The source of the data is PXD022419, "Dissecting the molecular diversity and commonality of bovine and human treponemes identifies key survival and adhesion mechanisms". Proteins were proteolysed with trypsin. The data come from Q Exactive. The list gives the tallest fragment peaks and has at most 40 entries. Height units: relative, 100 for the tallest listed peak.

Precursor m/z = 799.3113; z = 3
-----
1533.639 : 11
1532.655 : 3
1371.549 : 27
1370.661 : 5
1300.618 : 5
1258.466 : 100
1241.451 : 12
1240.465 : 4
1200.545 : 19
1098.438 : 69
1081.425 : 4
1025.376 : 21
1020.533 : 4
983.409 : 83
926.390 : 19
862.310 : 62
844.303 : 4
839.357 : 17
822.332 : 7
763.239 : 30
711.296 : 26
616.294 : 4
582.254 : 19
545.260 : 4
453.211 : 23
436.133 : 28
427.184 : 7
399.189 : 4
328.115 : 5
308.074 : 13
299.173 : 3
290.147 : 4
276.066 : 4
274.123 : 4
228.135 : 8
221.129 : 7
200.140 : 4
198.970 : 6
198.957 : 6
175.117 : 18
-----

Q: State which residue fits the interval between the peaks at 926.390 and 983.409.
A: The gap amounts to 57.019; the matching residue is glycine (G) at residue mass 57.021.

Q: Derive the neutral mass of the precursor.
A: It comes to 2394.912 Da, via (m/z − 1.00728) × 3.

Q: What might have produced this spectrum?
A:
  M(+15.99)C(+57.02)QPDDVYLC(+57.02)DGSQEEYDR (firm, 99%)

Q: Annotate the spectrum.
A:
175.12	y1
274.12	int LC(+57.02)
276.07	int C(+57.02)D
290.15	y2
308.07	b2
328.12	int PDD
427.18	int PDDV
436.13	b3
453.21	y3
582.25	y4
711.30	y5
763.24	b6
822.33	y6-17
839.36	y6
844.30	b7-18
862.31	b7
926.39	y7
983.41	y8
1025.38	b8
1098.44	y9
1240.47	y10-18
1241.45	y10-17
1258.47	y10
1371.55	y11

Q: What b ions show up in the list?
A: b2, b3, b6, b7 and b8.